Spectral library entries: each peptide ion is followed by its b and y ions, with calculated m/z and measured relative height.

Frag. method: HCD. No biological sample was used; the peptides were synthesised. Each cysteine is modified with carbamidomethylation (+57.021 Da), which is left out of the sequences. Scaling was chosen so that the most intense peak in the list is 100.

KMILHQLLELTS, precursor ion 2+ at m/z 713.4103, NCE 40
picco 104.052: 4 <M immonium>
picco 106.050: 15 <y1>
picco 207.098: 91 <y2>
picco 260.143: 10 <b2>
picco 320.182: 3 <y3>
picco 373.227: 21 <b3>
picco 376.218: 100 <b6++>
picco 432.760: 61 <b7++>
picco 486.311: 21 <b4>
picco 489.302: 24 <b8++>
picco 553.823: 13 <b9++>
picco 610.365: 1 <b10++>
picco 623.370: 54 <b5>
picco 751.428: 38 <b6>
picco 864.512: 32 <b7>
picco 977.596: 17 <b8>
picco 1106.639: 22 <b9>
picco 1219.723: 1 <b10>

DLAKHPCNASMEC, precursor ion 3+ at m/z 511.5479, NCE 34
picco 179.048: 100 <y1>
picco 229.118: 14 <b2>
picco 300.155: 2 <b3>
picco 308.091: 2 <y2>
picco 468.721: 4 <b8++>
picco 504.240: 4 <b9++>
picco 547.756: 5 <b10++>
picco 565.309: 3 <b5>
picco 936.436: 2 <b8>
picco 1007.473: 1 <b9>
picco 1094.505: 3 <b10>
picco 1225.545: 1 <b11>

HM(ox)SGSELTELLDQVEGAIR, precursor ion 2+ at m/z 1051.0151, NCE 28
picco 175.119: 22 <y1>
picco 285.102: 100 <b2>
picco 416.262: 42 <y4>
picco 545.304: 13 <y5>
picco 758.314: 24 <b7>
picco 772.431: 81 <y7>
picco 887.458: 66 <y8>
picco 982.486: 19 <y18++>
picco 1000.542: 44 <y9>
picco 1101.488: 15 <b10>
picco 1113.626: 23 <y10>
picco 1214.572: 19 <b11>
picco 1242.669: 44 <y11>
picco 1329.599: 21 <b12>
picco 1343.717: 21 <y12>
picco 1456.801: 19 <y13>
picco 1816.929: 19 <y17>

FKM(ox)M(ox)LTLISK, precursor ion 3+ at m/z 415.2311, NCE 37
picco 147.113: 38 <y1>
picco 212.107: 3 <b3++>
picco 234.145: 100 <y2>
picco 276.171: 15 <b2>
picco 285.624: 3 <b4++>
picco 347.229: 30 <y3>
picco 423.206: 9 <b3>
picco 460.313: 16 <y4>
picco 561.361: 12 <y5>
picco 570.241: 5 <b4>
picco 674.445: 1 <y6>
picco 821.480: 1 <y7>

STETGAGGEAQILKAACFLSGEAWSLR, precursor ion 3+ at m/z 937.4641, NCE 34
picco 175.119: 40 <y1>
picco 189.087: 35 <b2>
picco 288.203: 7 <y2>
picco 318.130: 11 <b3>
picco 375.235: 18 <y3>
picco 419.177: 8 <b4>
picco 476.199: 5 <b5>
picco 561.314: 17 <y4>
picco 632.352: 39 <y5>
picco 761.394: 11 <y6>
picco 798.404: 20 <y14++>
picco 818.416: 49 <y7>
picco 854.946: 9 <y15++>
picco 905.448: 100 <y8>
picco 911.488: 9 <y16++>
picco 975.517: 8 <y17++>
picco 1018.532: 46 <y9>
picco 1104.068: 10 <y20++>
picco 1132.578: 28 <y21++>
picco 1165.600: 28 <y10>
picco 1168.097: 8 <y22++>
picco 1196.608: 22 <y23++>
picco 1247.131: 17 <y24++>
picco 1325.631: 38 <y11>
picco 1396.668: 39 <y12>
picco 1467.705: 61 <y13>
picco 1595.800: 30 <y14>
picco 1708.884: 20 <y15>

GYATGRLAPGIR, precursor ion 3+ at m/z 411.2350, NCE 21
picco 175.119: 1 <y1>
picco 221.092: 10 <b2>
picco 221.642: 3 <y4++>
picco 292.129: 2 <b3>
picco 345.224: 1 <y3>
picco 360.195: 1 <b7++>
picco 393.177: 1 <b4>
picco 395.714: 1 <b8++>
picco 420.264: 5 <y8++>
picco 442.277: 8 <y4>
picco 470.788: 24 <y9++>
picco 506.307: 100 <y10++>
picco 529.293: 1 <b11++>
picco 790.421: 1 <b8>